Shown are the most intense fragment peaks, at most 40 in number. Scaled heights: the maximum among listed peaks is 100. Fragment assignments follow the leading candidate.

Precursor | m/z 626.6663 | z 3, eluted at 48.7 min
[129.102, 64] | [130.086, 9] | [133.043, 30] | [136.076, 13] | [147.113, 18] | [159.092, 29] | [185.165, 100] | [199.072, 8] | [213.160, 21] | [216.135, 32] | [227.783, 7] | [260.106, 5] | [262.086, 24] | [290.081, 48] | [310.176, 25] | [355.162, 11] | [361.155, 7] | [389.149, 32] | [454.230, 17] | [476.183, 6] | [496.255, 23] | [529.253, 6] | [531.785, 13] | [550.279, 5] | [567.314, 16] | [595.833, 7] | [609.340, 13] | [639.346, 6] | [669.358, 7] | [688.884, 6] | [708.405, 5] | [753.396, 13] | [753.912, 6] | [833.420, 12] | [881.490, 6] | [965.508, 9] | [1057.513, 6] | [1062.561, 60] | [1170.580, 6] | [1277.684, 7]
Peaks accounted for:
  147.113 y1 +K
  310.176 y2 +Y
  496.255 y3 +W
  609.340 y4 +I
  708.405 y5 +V
  965.508 y8 +GAE
  1062.561 y9 +P
  531.785 y9^2
  595.833 y10^2 +K
  1277.684 y11 +S
  639.346 y11^2
  688.884 y12^2 +V
  753.396 y13^2 +E
  833.420 y14^2 +C[+57.0215]
  213.160 b2 +LV
  1170.580 b11
  129.102 y1-18
  130.086 y1-17
  185.165 a2
  216.135 SK internal
  260.106 VC[+57.0215] internal
  262.086 C[+57.0215]E-28 internal
  290.081 C[+57.0215]E internal
  355.162 PGAE internal
  389.149 VC[+57.0215]E internal
  454.230 PGAEV internal
  476.183 C[+57.0215]EVS internal
  567.314 PGAEVI internal
  133.043 immonium C(cam)
  136.076 immonium Y
  159.092 immonium W
Call: LVC[+57.0215]EVSKPGAEVIWYK, high
Mods: carbamidomethylation on C3 | Precursor error: +0.7 ppm | Bond coverage: 12 of 15 | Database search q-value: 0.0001 | Source protein: Titin (Ttn, A2ASS6) | Organism: Mus musculus | Precursor neutral mass: 1876.977 Da | Stretches of unproven order: L1-V2, G9-E11

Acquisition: The sample was obtained from Mus musculus. Recorded for this sample: strain: PWK/PhJ; material: heart. Protein digestion was performed with trypsin. Mass spectrometer Orbitrap Exploris 480, fragmentation HCD.